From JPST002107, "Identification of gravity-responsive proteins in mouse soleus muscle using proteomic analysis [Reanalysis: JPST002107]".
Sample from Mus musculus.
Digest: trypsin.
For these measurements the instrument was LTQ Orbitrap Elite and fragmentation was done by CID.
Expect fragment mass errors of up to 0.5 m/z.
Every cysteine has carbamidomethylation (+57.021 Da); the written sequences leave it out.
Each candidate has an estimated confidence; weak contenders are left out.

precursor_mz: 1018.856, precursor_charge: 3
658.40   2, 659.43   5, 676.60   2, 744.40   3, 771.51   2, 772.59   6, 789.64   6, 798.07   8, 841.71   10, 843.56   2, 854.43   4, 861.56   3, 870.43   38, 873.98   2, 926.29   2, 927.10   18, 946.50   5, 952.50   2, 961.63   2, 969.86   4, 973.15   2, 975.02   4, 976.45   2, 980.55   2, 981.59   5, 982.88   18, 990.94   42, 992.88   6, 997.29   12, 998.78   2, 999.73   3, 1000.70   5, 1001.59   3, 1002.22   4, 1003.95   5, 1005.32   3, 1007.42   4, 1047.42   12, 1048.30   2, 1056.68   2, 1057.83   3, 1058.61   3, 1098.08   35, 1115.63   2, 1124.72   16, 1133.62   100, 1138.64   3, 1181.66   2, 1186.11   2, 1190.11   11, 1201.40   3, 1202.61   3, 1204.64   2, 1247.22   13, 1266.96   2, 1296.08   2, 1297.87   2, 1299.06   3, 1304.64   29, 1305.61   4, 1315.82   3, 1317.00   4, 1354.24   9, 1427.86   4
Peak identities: 1133.62 is y21²⁺, 990.94 is y18²⁺, 870.43 is y16²⁺ or y24³⁺, 1098.08 is y20²⁺, 1304.64 is y24²⁺, 927.10 is y17²⁺, 1124.72 is y21-H2O²⁺, 1247.22 is y23²⁺, 1047.42 is y19²⁺, 1190.11 is y22²⁺, 841.71 is y15²⁺, 1354.24 is y25²⁺, 1427.86 is y26²⁺, 1202.61 is b11, 1315.82 is b12, 961.63 is b9
Peptide: ISFVDNIATLQLGSPEASQ[+0.9840]SGKYVCQIK
Estimated probability: 60%
Could also be: ISFVDNIATLQLGSPEASQSGKYVCQ[+0.9840]IK, probability 25%
Same sequence; the site is what is uncertain.
Protein: Titin (Ttn, A2ASS6)
Protein's organism: Mus musculus
Observed mass: 3053.546 Da